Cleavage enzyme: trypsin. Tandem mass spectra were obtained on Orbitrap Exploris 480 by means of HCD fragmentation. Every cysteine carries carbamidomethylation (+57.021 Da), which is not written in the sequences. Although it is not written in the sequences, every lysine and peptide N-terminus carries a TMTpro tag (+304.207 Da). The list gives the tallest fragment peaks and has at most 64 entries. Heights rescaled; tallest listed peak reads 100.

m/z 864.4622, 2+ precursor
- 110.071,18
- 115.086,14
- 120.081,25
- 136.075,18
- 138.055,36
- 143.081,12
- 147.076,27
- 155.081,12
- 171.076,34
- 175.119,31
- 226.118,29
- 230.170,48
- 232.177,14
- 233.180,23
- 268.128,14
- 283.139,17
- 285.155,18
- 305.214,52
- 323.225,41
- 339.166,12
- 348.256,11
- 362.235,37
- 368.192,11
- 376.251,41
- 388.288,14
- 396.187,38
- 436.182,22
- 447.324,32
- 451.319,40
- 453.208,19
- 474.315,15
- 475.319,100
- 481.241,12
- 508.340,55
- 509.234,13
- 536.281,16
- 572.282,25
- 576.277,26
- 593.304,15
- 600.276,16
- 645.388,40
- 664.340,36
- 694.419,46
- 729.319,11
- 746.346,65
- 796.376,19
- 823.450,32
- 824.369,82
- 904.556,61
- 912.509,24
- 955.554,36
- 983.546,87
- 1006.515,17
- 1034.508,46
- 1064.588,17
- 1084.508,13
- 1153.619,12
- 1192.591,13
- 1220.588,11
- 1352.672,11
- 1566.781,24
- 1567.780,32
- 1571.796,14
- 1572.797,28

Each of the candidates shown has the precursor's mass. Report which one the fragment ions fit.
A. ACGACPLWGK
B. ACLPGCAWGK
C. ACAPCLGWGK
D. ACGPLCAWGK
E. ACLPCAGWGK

Candidate A: ACGACPLWGK. Matching b and y ions: 13 for A, 8 for B, 8 for C, 9 for D and 8 for E.

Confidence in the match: 0.99
Fragment annotation:
  824.369 b5
  904.556 y5
  508.340 y2
  305.214 tag ion
  694.419 y3
  1034.508 b7
  376.251 b1
  451.319 y1
  664.340 b4
  796.376 a5
  1006.515 a7
  1064.588 y6
  536.281 b2
  593.304 b3
  1192.591 a8
  1352.672 y9
  1220.588 b8
  348.256 a1